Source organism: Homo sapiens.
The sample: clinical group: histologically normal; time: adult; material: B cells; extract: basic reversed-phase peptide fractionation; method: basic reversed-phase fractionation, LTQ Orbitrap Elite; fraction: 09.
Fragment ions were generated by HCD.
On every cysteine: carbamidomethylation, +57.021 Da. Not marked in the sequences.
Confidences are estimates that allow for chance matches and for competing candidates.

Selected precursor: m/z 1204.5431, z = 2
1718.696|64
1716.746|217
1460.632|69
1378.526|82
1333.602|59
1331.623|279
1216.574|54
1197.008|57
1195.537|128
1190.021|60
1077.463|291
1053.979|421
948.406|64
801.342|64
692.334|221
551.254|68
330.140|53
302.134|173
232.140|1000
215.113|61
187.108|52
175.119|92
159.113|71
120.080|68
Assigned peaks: 232.140: y2+ | 1053.979: y18++ | 1077.463: y9+ | 1331.623: b12+ | 692.334: b6+ | 1716.746: y15+ | 302.134: b3+ | 1195.537: precursor-H2O++ | 175.119: y1+ | 159.113: a2+ | 120.080: F immonium | 551.254: y5+ | 215.113: y2-NH3+ | 330.140: y3-NH3+ | 187.108: b2+
Shortlist:
1) SVDFSRPQLGEDEFSYGFDGR (99%)
Chemical formula: C106H150N28O37
Calculated mass: 2407.0717 Da
Precursor error: -0.0 ppm
Matched intensity: 85%
Cleavages seen: 7 of 20
Measured neutral mass: 2407.072 Da